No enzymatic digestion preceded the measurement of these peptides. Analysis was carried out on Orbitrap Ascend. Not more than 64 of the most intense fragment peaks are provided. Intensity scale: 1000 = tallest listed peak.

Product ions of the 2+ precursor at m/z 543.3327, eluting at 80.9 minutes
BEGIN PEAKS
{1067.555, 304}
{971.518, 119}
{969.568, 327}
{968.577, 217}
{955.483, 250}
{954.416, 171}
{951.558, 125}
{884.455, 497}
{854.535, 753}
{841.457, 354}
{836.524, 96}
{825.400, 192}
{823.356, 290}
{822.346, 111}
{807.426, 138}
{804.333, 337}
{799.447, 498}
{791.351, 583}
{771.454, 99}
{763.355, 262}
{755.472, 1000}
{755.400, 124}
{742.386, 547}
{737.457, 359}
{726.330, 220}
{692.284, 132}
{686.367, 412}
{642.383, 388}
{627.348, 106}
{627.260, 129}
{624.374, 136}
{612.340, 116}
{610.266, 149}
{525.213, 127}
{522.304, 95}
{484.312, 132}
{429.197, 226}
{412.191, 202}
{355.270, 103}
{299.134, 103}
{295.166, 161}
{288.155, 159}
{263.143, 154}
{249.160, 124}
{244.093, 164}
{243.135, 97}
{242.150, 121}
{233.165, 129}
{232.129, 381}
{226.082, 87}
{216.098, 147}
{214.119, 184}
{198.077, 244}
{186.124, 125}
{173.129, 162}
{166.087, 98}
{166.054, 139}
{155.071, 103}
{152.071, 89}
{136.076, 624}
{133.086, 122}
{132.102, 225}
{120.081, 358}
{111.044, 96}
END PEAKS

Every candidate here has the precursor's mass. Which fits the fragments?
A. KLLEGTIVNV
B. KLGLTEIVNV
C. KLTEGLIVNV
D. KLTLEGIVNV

A

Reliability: 99%
What each peak is:
| m/z | ion |
|---|---|
| 232.129 | y2 |
| 355.270 | b3 |
| 484.312 | b4 |
| 642.383 | b6 |
| 755.472 | b7 |
| 854.535 | b8 |
| 968.577 | b9 |
| 214.119 | y2-H2O |
| 624.374 | b6-H2O |
| 737.457 | b7-H2O |
| 836.524 | b8-H2O |
| 951.558 | b9-NH3 |